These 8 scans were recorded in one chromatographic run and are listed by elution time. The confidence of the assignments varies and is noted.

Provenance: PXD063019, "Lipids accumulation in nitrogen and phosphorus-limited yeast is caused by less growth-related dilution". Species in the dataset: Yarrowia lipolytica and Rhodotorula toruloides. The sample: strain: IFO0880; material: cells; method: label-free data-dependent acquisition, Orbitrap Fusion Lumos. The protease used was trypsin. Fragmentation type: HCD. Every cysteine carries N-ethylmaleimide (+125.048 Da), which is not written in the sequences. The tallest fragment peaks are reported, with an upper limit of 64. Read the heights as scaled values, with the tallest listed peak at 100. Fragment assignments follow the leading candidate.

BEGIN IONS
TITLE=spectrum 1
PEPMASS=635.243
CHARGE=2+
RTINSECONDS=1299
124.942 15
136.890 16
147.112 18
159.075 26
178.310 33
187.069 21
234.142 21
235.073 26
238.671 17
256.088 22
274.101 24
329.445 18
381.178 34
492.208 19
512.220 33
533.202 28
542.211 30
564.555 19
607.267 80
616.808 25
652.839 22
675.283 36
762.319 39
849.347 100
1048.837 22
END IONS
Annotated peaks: [(147.11, "y1 +K"), (234.14, "y2 +S"), (381.18, "y3 +M[Oxidation]"), (512.22, "y4 +M"), (675.28, "y5 +Y"), (762.32, "y6 +S"), (849.35, "y7 +S"), (542.21, "y9++ +SM[Oxidation]"), (187.07, "b2 +DA"), (274.10, "b3 +S"), (533.20, "y9-H2O++"), (159.08, "a2"), (235.07, "internal SM[Oxidation]")]
Top hit: DASM[Oxidation]SSYMM[Oxidation]SK (fairly confident, 90%) or DASM[Oxidation]SSYM[Oxidation]MSK (doubtful, 5%)
Same sequence; the site is what is uncertain.
Elemental formula: C49H80N12O21S3 | Bond coverage: 9 of 10 | Observed mass: 1268.471 Da

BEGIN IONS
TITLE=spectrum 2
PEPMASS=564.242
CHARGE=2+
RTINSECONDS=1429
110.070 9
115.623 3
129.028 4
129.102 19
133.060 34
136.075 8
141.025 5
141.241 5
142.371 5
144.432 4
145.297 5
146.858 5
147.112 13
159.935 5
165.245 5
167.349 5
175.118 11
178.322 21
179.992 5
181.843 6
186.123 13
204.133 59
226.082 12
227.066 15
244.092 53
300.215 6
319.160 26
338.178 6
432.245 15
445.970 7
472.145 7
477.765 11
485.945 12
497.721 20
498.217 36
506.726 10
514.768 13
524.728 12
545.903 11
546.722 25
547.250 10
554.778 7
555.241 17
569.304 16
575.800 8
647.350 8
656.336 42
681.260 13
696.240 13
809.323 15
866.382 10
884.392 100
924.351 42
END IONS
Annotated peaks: [(147.11, "y1 +K"), (204.13, "y2 +G"), (319.16, "y3 +D"), (432.25, "y4 +L"), (569.30, "y5 +H"), (656.34, "y6 +S"), (884.39, "y7 +C"), (506.73, "y8++ +Q"), (244.09, "b2 +DQ"), (472.15, "b3 +C"), (696.24, "b5 +SH"), (809.32, "b6 +L"), (924.35, "b7 +D"), (129.10, "y1-H2O"), (186.12, "y2-H2O"), (866.38, "y7-H2O"), (497.72, "y8-H2O++"), (498.22, "y8-NH3++"), (226.08, "b2-H2O"), (227.07, "b2-NH3"), (555.24, "precursor-H2O++"), (110.07, "imm. H")]
Top hit: DQCSHLDGK (confident, 99%)
Elemental formula: C45H70N14O18S | Bond coverage: 8 of 8 | Observed mass: 1126.469 Da

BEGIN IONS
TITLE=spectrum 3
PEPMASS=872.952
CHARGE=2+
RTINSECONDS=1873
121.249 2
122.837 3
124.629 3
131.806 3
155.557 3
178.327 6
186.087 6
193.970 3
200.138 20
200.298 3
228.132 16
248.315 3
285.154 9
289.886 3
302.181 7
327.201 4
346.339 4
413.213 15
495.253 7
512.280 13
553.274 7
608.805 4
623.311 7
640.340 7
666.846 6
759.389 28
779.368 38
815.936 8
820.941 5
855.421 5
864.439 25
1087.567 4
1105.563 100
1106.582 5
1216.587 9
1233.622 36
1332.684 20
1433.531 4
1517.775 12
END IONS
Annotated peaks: [(553.27, "y4"), (779.37, "y6 +PE"), (1105.56, "y9 +PTK"), (1233.62, "y10 +Q"), (1332.68, "y11 +V"), (666.85, "y11++"), (1517.78, "y13 +GQ"), (759.39, "y13++"), (815.94, "y14++ +I"), (228.13, "b2 +NI"), (285.15, "b3 +G"), (413.21, "b4 +Q"), (512.28, "b5 +V"), (640.34, "b6 +Q"), (1087.57, "y9-H2O"), (1216.59, "y10-NH3"), (608.81, "y10-NH3++"), (495.25, "b5-NH3"), (623.31, "b6-NH3"), (200.14, "a2"), (864.44, "precursor-NH3++"), (186.09, "internal GQ"), (327.20, "internal PTK")]
Top hit: NIGQVQPTKPENYTR (confident, 99%)
Elemental formula: C75H121N23O25 | Bond coverage: 8 of 14 | Observed mass: 1743.889 Da

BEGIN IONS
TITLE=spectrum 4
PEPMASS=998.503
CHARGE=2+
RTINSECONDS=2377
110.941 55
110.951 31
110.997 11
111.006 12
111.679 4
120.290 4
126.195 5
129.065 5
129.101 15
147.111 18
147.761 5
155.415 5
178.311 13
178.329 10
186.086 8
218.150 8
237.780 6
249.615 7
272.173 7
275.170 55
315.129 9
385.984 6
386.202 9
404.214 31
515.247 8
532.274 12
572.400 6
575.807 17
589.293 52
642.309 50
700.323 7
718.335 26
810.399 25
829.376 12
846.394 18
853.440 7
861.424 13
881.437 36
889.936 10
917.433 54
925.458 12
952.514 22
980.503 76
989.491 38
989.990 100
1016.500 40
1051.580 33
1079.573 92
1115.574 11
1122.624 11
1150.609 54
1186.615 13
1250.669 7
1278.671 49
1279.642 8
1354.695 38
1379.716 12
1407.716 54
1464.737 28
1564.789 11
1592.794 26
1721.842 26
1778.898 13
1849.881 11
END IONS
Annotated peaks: [(147.11, "y1 +K"), (218.15, "y2 +A"), (275.17, "y3 +G"), (404.21, "y4 +E"), (532.27, "y5 +Q"), (589.29, "y6 +G"), (718.34, "y7 +E"), (846.39, "y8 +Q"), (917.43, "y9 +A"), (1016.50, "y10 +V"), (1115.57, "y11 +V"), (1186.62, "y12 +A"), (1354.70, "y14 +PA"), (642.31, "b6"), (810.40, "b8 +PA"), (881.44, "b9 +A"), (980.50, "b10 +V"), (1079.57, "b11 +V"), (1150.61, "b12 +A"), (575.81, "b12++"), (1278.67, "b13 +Q"), (1407.72, "b14 +E"), (1464.74, "b15 +G"), (1592.79, "b16 +Q"), (1721.84, "b17 +E"), (861.42, "b17++"), (889.94, "b18++ +G"), (1849.88, "b19 +A"), (925.46, "b19++"), (129.10, "y1-H2O"), (386.20, "y4-H2O"), (515.25, "y5-NH3"), (700.32, "y7-H2O"), (829.38, "y8-NH3"), (853.44, "a9"), (952.51, "a10"), (1051.58, "a11"), (1122.62, "a12"), (1250.67, "a13"), (1379.72, "a14"), (1564.79, "a16"), (989.49, "precursor-H2O++"), (989.99, "precursor-NH3++"), (129.07, "internal GA"), (186.09, "internal GQ"), (315.13, "internal QEG")]
Top hit: RGWGGQPAAVVAQEGQEGAK (confident, 99%)
Elemental formula: C85H134N28O28 | Bond coverage: 13 of 19 | Observed mass: 1994.991 Da

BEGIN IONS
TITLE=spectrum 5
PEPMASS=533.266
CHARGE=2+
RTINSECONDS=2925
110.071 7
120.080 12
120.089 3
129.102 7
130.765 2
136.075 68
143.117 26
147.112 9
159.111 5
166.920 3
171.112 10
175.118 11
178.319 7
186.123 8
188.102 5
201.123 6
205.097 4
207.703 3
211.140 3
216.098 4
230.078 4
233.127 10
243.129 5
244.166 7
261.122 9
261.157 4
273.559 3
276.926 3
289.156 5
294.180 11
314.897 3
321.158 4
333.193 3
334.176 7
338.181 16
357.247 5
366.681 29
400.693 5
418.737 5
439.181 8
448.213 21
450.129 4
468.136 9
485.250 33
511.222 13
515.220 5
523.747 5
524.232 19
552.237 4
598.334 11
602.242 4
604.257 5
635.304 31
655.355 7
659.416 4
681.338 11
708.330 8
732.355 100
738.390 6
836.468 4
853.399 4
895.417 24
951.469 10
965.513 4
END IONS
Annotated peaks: [(147.11, "y1 +K"), (294.18, "y2 +F"), (635.30, "y5 +PED"), (732.36, "y6 +P"), (366.68, "y6++"), (895.42, "y7 +Y"), (448.21, "y7++"), (171.11, "b2 +GI"), (334.18, "b3 +Y"), (129.10, "y1-H2O"), (143.12, "a2"), (233.13, "internal YP-CO"), (261.12, "internal YP"), (439.18, "internal PPED"), (120.08, "imm. F"), (136.08, "imm. Y")]
Top hit: GIYPPEDFK (fairly confident, 95%)
Elemental formula: C51H72N10O15 | Bond coverage: 5 of 8 | Observed mass: 1064.517 Da

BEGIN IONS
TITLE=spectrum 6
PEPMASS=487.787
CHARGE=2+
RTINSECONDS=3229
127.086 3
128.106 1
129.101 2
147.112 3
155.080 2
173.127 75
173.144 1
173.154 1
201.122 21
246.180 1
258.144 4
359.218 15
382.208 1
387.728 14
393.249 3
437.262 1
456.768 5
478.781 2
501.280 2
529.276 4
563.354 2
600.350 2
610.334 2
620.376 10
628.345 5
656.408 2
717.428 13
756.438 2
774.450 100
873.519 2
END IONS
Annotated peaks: [(147.11, "y1 +K"), (246.18, "y2 +V"), (393.25, "y3 +F"), (563.35, "y5 +GL"), (620.38, "y6 +G"), (717.43, "y7 +P"), (359.22, "y7++"), (774.45, "y8 +G"), (387.73, "y8++"), (873.52, "y9 +V"), (437.26, "y9++"), (201.12, "b2 +TV"), (258.14, "b3 +G"), (129.10, "y1-H2O"), (173.13, "a2"), (478.78, "precursor-H2O++"), (127.09, "internal GP-CO"), (155.08, "internal GP")]
Top hit: TVGPGGLFVK (confident, 99%)
Elemental formula: C46H75N11O12 | Bond coverage: 8 of 9 | Observed mass: 973.559 Da

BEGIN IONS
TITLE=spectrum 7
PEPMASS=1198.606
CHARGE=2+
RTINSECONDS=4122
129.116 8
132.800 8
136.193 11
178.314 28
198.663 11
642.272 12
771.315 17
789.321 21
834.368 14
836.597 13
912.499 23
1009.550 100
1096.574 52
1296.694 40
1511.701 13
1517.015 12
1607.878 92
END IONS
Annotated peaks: [(912.50, "y8"), (1009.55, "y9 +P"), (1096.57, "y10 +S"), (1296.69, "y12 +SI"), (1607.88, "y15 +PTI"), (789.32, "b8"), (771.32, "b8-H2O")]
Top hit: EAAEESATPTISISPPPEETVIK (tentative, 60%) or other (tentative, 40%)
Observed mass: 2395.197 Da

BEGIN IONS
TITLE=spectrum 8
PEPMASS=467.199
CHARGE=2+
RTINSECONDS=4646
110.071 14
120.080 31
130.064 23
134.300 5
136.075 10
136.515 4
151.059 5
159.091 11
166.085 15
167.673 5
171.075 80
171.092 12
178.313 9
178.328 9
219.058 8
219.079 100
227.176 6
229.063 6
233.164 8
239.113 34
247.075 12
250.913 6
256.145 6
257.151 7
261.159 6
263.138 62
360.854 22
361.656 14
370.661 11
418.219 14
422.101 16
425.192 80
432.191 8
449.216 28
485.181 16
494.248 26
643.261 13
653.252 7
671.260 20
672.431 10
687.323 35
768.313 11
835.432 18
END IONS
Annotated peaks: [(687.32, "y5"), (247.08, "b2 +DM"), (229.06, "b2-H2O"), (485.18, "b4-H2O"), (219.08, "a2"), (110.07, "imm. H")]
Top hit: DMQQHM[Oxidation]K (tentative, 60%) or other (tentative, 40%)
Observed mass: 932.383 Da